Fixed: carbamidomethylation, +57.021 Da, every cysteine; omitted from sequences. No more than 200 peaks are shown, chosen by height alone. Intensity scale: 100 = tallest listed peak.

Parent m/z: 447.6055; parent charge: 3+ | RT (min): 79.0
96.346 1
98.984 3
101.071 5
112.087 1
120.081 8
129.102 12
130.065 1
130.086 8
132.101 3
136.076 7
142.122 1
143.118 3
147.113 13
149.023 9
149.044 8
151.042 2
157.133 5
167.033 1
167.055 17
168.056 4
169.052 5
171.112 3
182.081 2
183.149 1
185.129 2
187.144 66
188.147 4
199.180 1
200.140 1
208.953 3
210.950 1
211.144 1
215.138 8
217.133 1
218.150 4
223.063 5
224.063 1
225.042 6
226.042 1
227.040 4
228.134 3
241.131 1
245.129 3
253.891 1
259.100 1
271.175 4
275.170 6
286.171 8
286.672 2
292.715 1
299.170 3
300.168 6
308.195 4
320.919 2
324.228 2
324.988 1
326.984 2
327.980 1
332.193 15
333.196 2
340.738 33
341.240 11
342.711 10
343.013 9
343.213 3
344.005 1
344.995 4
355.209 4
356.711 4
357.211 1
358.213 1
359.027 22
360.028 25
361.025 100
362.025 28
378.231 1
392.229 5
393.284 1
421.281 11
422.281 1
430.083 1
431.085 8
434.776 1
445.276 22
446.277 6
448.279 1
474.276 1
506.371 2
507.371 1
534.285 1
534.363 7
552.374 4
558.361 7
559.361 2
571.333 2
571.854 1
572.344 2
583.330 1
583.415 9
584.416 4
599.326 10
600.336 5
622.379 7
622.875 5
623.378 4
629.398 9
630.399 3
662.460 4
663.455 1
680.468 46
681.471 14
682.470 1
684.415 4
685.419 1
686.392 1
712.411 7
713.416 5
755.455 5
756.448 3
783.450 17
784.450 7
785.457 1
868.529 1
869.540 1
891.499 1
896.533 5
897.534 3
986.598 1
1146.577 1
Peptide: PTRPFLAILGGAK (high)
Modified residues: none
Elemental formula: C63H105N17O15
Bonds covered: 11 of 12
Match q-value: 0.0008
Protein match: Phosphoglycerate kinase (PGK1, P00560)
Precursor neutral mass: 1339.795 Da
Annotation: 112.087: immonium R-NH3; 120.081: immonium F; 129.102: y1-H2O+; 130.086: y1-NH3+; 147.113: y1+; 171.112: a2+; 200.140: y2-H2O+; 218.150: y2+; 228.134: int. LGG; 275.170: y3+; 299.170: int. LGGA; 300.168: b5++; 332.193: y4+; 333.196: y4+ iso1; 355.209: b3+; 356.711: b6++; 357.211: b6++ iso1; 358.213: int. PFL; 392.229: b7++; 445.276: y5+; 446.277: y5+ iso1; 558.361: y6+; 559.361: y6+ iso1; 571.333: a5+; 571.854: y11++; 599.326: b5+; 622.379: y12++; 622.875: y12++ iso1; 623.378: y12++ iso2; 629.398: y7+; 630.399: y7+ iso1; 684.415: a6+; 685.419: a6+ iso1; 712.411: b6+; 713.416: b6+ iso1; 755.455: a7+; 783.450: b7+; 784.450: b7+ iso1; 785.457: b7+ iso2; 896.533: b8+; 897.534: b8+ iso1; 986.598: y10+

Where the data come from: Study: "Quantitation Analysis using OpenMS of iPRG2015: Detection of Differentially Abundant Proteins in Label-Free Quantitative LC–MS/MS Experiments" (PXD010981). This one is from Saccharomyces cerevisiae. Sample conditions: strain: S288c (ATCC 204508); material: tryptic digest of whole cells with spiked-in protein digests; spike-in mixture: sample 1. The sample was digested using trypsin. Mass spectrometer: Q Exactive. Fragmentation method: HCD.